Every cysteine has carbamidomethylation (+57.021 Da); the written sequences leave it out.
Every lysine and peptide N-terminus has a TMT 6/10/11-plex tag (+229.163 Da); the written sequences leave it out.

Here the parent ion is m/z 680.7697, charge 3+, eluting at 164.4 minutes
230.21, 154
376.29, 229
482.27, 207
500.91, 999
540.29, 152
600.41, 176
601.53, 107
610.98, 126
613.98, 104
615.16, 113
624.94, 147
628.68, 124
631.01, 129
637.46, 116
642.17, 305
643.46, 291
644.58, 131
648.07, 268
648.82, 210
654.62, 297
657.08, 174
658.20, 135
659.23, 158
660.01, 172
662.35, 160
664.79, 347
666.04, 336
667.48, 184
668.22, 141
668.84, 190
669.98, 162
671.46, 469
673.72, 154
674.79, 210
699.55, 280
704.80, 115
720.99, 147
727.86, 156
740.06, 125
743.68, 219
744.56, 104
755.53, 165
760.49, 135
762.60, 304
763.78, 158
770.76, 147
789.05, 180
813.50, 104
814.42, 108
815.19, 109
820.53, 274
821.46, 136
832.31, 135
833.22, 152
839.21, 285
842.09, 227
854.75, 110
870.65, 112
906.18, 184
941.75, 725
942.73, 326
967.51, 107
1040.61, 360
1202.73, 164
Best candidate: QLEVILN(deam)KPGLK
Chance of being right: 98%
Modified residues: deamidation on N7
Molecular formula: C86[13C]12H169N18[15N]3O24
Precursor mass error: -4.4 ppm
Matched intensity: 29%
Cleavages seen: 7 of 11
Protein: Aldo-keto reductase family 1 member D1 (Akr1d1, P31210)
Order not shown by the fragments: L2-E3, L6-N7, P9-L11
What each peak is:
500.91 y5 2+
671.46 y8 2+
1040.61 b7
643.46 y4
699.55 b4 or b8 2+
376.29 y1
842.09 y11 2+
674.79 precursor-H2O 3+
600.41 b3
833.22 b11 2+ or y11-H2O 2+
720.99 y9 2+
644.58 y4 isotope
615.16 y7 2+

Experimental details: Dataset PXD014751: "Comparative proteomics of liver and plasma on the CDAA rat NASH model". The sample under study is from Rattus norvegicus. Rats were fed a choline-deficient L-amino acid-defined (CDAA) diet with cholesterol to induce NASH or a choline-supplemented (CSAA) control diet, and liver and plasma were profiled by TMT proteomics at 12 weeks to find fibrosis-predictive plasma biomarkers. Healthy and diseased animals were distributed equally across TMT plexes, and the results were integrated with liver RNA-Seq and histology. Liver homogenised, or plasma depleted of six abundant proteins; SDS denaturation, TCEP/iodoacetamide, acetone precipitation, trypsin/LysC digest, TMT labelling, high-pH reversed-phase fractionation into 8 fractions; nanoLC C18 75 cm, Orbitrap Fusion Lumos SPS-MS3. The sample: strain: Han Wistar (RjHan:WI); time: 12 weeks on diet; diet: CDAA and CSAA animals mixed in one TMT plex. The digest was prepared with trypsin. Fragment spectra were generated by CID and measured on Orbitrap Fusion Lumos. Low-resolution MS/MS; allow 0.5 m/z on fragment masses.